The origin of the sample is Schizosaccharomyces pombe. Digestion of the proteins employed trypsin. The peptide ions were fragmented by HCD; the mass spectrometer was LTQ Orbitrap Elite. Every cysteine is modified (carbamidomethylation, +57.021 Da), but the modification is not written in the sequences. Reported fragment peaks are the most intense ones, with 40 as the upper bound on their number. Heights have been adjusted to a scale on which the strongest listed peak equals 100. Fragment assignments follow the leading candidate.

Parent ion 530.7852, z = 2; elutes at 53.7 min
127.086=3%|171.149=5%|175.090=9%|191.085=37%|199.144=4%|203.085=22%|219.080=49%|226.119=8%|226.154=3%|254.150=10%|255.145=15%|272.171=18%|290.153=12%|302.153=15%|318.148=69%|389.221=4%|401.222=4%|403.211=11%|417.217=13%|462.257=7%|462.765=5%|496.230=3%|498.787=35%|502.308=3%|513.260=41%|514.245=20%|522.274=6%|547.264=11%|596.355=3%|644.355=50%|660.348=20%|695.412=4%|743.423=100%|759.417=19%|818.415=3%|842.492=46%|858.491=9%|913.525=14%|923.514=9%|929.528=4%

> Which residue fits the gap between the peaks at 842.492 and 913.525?
Subtraction gives 71.033, which matches the residue mass of alanine (A) (71.037).

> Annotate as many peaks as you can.
int(VV-CO)	171.15
a2	191.09
int(VV)	199.14
b2	219.08
b3-CH4SO	254.15
y2-NH3	255.15
y2	272.17
a3	290.15
b3	318.15
a4	389.22
y3	403.21
b4	417.22
precursor-CH4SO++	498.79
y4-H2O	513.26
y4-NH3	514.25
precursor-NH3++	522.27
y5	644.36
y6	743.42
y7	842.49
y8	913.53

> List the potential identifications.
M[Oxidation]AVVLQMPR
Assignment confidence: secure
Competing matches: n/a

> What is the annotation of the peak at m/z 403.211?
Ion y3 is the peak at m/z 403.211: the last 3 residues (MPR), charge 1+.

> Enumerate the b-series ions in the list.
b2, b3 and b4.